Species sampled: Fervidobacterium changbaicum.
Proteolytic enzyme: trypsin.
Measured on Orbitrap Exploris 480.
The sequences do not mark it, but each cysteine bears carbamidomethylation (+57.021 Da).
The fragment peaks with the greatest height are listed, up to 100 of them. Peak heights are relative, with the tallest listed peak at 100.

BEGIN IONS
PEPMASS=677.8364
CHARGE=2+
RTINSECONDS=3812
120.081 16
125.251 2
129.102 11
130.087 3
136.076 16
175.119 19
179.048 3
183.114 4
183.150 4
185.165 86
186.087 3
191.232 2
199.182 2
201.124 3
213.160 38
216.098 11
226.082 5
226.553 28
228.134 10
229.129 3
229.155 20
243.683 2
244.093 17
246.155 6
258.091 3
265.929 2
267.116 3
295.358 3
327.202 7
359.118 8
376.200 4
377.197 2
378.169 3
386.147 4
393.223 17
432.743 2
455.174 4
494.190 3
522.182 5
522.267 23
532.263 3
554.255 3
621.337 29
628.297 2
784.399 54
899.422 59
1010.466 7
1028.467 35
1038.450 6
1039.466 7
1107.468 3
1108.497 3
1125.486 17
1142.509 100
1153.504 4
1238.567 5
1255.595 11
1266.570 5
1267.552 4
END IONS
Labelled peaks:
175.119	y1 +R
246.155	y2 +A
393.223	y3 +F
522.267	y4 +E
621.337	y5 +V
784.399	y6 +Y
899.422	y7 +D
1028.467	y8 +E
1142.509	y9 +N
1255.595	y10 +L
628.297	y10^2
213.160	b2 +VL
327.202	b3 +N
229.129	y2-NH3
376.200	y3-NH3
1125.486	y9-NH3
1238.567	y10-NH3
185.165	a2
216.098	int(NE-CO)
226.082	int(NE-H2O)
228.134	int(LN)
244.093	int(NE)
359.118	int(NED)
522.182	int(NEDY)
120.081	imm. F
136.076	imm. Y
Call: VLNEDYVEFAR
Conf.: firm, 99%
Other contenders: none
PTMs: none; Monoisotopic mass: 1353.6565 Da; Backbone bonds with an ion: 10 of 10; Species: Fervidobacterium changbaicum